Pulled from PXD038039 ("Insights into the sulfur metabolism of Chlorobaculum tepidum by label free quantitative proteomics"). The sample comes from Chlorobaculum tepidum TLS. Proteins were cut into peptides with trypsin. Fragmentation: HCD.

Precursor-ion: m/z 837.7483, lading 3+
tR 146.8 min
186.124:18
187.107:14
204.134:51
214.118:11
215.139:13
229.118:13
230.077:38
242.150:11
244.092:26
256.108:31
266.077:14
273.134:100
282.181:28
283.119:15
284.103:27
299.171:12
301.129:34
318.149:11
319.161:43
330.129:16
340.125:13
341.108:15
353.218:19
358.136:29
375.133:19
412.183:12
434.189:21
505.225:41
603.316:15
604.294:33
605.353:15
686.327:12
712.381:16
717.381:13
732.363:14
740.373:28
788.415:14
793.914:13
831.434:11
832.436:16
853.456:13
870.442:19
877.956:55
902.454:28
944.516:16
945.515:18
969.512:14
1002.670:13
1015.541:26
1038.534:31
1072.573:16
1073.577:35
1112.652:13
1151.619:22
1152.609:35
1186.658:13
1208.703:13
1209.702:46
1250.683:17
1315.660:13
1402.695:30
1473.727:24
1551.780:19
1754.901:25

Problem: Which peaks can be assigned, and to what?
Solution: 186.124 -> y2-H2O, 187.107 -> y2-NH3, 204.134 -> y2, 214.118 -> internal NV, 230.077 -> internal DN, 244.092 -> internal QD, 273.134 -> a2, 282.181 -> internal PAI, 283.119 -> b2-H2O, 284.103 -> b2-NH3, 299.171 -> internal LNA, 301.129 -> b2, 319.161 -> y3, 353.218 -> internal PAIA, 358.136 -> internal QDN, 434.189 -> y4, 505.225 -> y5, 604.294 -> y6, 717.381 -> y7, 788.415 -> y8, 793.914 -> y15^2+, 877.956 -> y17^2+, 902.454 -> y9, 1015.541 -> y10, 1152.609 -> y11, 1315.660 -> y12, 1402.695 -> y13, 1473.727 -> y14, 1754.901 -> y17

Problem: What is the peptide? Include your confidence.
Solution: NWQDNVPAIASYHLNAIVADDGK
Posterior probability: 99%
Alternative assignments: -
Another precursor seems to contribute: MDQLIQLVEATQQR (2+), giving 375.133 -> b3, 603.316 -> y5, 732.363 -> y6, 831.434 -> y7, 944.516 -> y8, 1072.573 -> y9